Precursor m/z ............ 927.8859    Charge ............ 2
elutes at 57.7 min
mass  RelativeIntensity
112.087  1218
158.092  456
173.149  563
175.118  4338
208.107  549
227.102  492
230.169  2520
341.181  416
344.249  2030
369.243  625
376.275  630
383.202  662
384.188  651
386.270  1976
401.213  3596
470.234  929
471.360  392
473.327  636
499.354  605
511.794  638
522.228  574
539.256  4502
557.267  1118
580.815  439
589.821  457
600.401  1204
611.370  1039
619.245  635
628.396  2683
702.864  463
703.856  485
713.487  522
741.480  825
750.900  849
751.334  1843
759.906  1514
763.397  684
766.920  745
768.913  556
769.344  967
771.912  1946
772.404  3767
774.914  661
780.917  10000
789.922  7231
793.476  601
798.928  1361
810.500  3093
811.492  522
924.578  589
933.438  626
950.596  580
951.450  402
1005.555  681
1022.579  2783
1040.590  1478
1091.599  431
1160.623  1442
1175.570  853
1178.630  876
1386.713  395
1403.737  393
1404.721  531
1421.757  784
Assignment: (tmt)-RLEIS(ph)PDS(ph)S(ph)PER
Match probability: 0.95
Mods: a TMT 6/10/11-plex tag on the N-terminus, phosphorylation on S5, phosphorylation on S8 and phosphorylation on S9
Molecular formula: C65[13C]4H119N19[15N]O33P3
Precursor error: +0.4 ppm
Bonds covered: 6 of 11
Observed mass: 1853.757 Da
Order not fixed by the main ion series: S5-S9, P10-E11
Matched peaks: 175.118 (y1); 401.213 (y3); 386.270 (b1); 499.354 (b2); 628.396 (b3); 741.480 (b4); 158.092 (y1-NH3); 383.202 (y3-H2O); 384.188 (y3-NH3); 470.234 (y4-H3PO4); 611.370 (b3-NH3); 810.500 (b5-H3PO4); 1022.579 (b7-H3PO4); 511.794 (b7-H3PO4 2+); 471.360 (a2); 600.401 (a3); 713.487 (a4); 112.087 (imm R-NH3); 230.169 (whole tag)

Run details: Sample organism: Homo sapiens. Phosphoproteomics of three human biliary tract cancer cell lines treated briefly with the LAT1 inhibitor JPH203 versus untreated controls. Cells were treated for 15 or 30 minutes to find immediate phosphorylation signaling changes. Conditions of this sample: material: biliary tract cancer cells; strain: KKU-100; time: 15 min; extract: Fe(III)-IMAC phosphopeptide enrichment. Protease: trypsin. Instrument: Q Exactive.